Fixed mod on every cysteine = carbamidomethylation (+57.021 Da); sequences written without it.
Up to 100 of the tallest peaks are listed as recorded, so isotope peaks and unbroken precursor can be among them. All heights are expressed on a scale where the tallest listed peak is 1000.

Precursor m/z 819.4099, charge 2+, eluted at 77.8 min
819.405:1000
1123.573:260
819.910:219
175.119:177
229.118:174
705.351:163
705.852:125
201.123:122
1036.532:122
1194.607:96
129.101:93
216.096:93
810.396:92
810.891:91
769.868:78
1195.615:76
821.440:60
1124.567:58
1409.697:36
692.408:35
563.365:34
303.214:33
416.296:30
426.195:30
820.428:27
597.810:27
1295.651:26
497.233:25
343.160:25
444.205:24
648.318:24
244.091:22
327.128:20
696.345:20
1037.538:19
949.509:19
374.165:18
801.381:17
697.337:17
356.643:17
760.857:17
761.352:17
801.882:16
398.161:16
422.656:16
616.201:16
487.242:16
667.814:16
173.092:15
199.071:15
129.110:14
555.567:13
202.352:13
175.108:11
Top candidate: VENTASSQEEFLKR
Certainty: firm, 99%
Other possibilities: n/a
Mods: none
Chemical formula: C69H112N20O26
Cleavages seen: 13 of 13
From protein: Fructose-bisphosphate aldolase (TRIADDRAFT_38271, B3S803)
Protein positions: 315-328
Order taken from the database: none
Peaks accounted for: precursor++ 819.405, y(9) 1123.573, precursor++ M+1 819.910, y(1) 175.119, b(2) 229.118, y(12)++ 705.351, y(12)++ M+1 705.852, a(2) 201.123, y(8) 1036.532, y(10) 1194.607, internal-NT 216.096, precursor-H2O++ 810.396, precursor-H2O++ M+1 810.891, y(13)++ 769.868, y(10) M+1 1195.615, y(6) 821.440, y(9) M+1 1124.567, y(12) 1409.697, y(5) 692.408, y(4) 563.365, y(2) 303.214, y(3) 416.296, b(4)-H2O 426.195, y(10)++ 597.810, y(11) 1295.651, b(5)-H2O 497.233, b(3) 343.160, b(4) 444.205, internal-EN 244.091, y(12)-H2O++ 696.345, y(8) M+1 1037.538, y(7) 949.509, internal-NTAS 374.165, internal-TA 173.092

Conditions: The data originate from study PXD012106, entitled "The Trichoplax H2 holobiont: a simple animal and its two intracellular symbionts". The sample analysed here came from Trichoplax sp. H2. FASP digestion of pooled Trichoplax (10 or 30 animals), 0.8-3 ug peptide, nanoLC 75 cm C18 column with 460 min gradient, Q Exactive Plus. Experimental condition: material: whole animals. Proteins were cut into peptides with trypsin. Fragmentation used: HCD.